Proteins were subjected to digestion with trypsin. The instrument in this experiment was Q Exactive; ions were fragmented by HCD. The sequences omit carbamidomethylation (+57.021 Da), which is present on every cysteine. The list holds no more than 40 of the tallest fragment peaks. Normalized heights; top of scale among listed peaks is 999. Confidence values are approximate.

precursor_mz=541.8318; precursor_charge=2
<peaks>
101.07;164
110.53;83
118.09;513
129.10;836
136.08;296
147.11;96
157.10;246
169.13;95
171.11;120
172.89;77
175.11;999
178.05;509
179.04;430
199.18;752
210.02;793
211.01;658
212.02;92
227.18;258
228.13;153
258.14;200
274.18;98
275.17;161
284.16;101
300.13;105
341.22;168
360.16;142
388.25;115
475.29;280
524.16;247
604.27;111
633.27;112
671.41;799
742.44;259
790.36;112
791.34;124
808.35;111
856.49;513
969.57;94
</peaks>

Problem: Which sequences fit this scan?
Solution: LLNAPVSLQK
Certainty: 0.99

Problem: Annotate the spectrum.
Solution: y1-H2O 129.10, y6 671.41, a2 199.18, y8 856.49, y4 475.29, y7 742.44, b2 227.18, y2-NH3 258.14, b3 341.22, imm Q 101.07, y2 275.17, y3 388.25, int PVS 284.16, y1 147.11, y9 969.57

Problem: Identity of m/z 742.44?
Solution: That's y7 at m/z 742.44, in other words the last 7 residues (APVSLQK), charge 1+.